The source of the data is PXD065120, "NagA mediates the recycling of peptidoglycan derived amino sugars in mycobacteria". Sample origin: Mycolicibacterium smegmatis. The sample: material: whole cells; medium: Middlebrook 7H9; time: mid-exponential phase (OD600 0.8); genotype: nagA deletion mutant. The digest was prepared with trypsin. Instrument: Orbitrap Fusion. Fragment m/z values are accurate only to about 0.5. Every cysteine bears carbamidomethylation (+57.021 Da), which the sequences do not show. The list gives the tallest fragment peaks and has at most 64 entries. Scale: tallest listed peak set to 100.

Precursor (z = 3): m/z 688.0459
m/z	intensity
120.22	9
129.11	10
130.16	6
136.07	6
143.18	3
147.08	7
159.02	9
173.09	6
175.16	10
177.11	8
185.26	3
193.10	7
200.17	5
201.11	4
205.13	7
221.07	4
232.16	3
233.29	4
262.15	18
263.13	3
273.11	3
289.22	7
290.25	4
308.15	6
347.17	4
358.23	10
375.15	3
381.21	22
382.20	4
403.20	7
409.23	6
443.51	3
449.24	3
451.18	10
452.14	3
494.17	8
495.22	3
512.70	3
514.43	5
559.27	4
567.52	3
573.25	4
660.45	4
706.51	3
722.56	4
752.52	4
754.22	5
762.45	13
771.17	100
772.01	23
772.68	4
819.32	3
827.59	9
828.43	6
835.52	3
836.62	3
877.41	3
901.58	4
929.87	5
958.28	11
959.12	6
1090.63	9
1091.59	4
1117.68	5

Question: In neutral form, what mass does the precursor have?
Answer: A neutral mass of 2061.116 Da follows from (m/z − 1.00728) × 3.

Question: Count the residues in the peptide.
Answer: It contains 19 residues.

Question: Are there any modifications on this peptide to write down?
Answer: The answer is no.

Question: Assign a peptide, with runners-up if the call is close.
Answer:
  FGGFIPGIRPGKPTADYLR 99%

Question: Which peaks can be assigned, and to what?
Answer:
120.22 → immonium F
136.07 → immonium Y
175.16 → y1
177.11 → a2
205.13 → b2
262.15 → b3
381.21 → a4
409.23 → b4
451.18 → y3
452.14 → y3 13C
559.27 → y10++
722.56 → y13++
771.17 → y14++
827.59 → y15++
835.52 → y7
958.28 → y18++
1117.68 → y10

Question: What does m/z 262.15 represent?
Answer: The peak at m/z 262.15 comes from b3, that is, the first 3 residues (FGG), charge 1+.

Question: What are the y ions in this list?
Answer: y1, y3, y7, y10, y13, y14, y15 and y18.